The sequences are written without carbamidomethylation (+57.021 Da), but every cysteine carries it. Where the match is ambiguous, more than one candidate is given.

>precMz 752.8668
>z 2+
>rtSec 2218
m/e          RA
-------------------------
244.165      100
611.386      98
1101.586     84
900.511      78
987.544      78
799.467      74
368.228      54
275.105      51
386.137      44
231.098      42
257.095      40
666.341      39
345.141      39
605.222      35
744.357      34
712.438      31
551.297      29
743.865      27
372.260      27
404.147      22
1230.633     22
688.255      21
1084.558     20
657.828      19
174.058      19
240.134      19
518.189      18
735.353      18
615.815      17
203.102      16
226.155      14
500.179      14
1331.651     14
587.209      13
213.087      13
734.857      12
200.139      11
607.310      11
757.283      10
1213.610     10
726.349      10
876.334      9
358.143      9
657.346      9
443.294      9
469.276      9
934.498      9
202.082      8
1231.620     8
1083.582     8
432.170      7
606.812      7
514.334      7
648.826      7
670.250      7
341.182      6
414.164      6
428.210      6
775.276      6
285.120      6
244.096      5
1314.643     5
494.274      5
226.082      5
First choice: (+42.01)-MTENSTSTPAAKPK [near certain, 99%]
Molecular formula: C62H105N17O24S
Calculated mass: 1503.7239 Da
Precursor error: -3.2 ppm
Explained intensity: 90%
Cleavages seen: 12 of 13
Precursor neutral mass: 1503.719 Da
Order taken from the database: P13-K14
Annotation:
mz,ion
244.165,y2
611.386,y6
1101.586,y11
900.511,y9
987.544,y10
799.467,y8
368.228,internal PAAK
275.105,b2
386.137,b3-H2O
231.098,internal TE
257.095,b2-H2O
666.341,y13++
345.141,internal TEN
605.222,b5
744.357,precursor-NH3++
712.438,y7
551.297,y11++
743.865,precursor-H2O++
372.260,y3
404.147,b3
1230.633,y12
688.255,b6-H2O
1084.558,y11-NH3
657.828,y13-NH3++
174.058,b1
240.134,internal PAA
518.189,b4
615.815,y12++
203.102,internal TE-CO
226.155,y2-H2O
500.179,b4-H2O
587.209,b5-H2O
213.087,internal TE-H2O
200.139,internal AK
607.310,y12-NH3++
1213.610,y12-NH3
876.334,b8-H2O
443.294,y4
202.082,internal NS
1083.582,y11-H2O
432.170,internal TENS
606.812,y12-H2O++
514.334,y5
341.182,internal TPAA
1314.643,y13-NH3
494.274,y10++

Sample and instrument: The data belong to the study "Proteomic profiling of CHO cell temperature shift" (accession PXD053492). Sample: Cricetulus griseus. Cells were lysed in RIPA buffer with sonication, then digested with trypsin by semi-automated SP3. Peptides were separated by nano C18 reversed-phase LC with a 150 min gradient and analysed by Orbitrap DDA (top 20 HCD) in positive mode. Conditions of this sample: strain: CHO-K1 (monoclonal antibody producing); material: cells; medium: SFM-II; treatment: 37 °C (no shift). The enzyme used for digestion was trypsin. Mass spectrometer Orbitrap Eclipse, fragmentation HCD.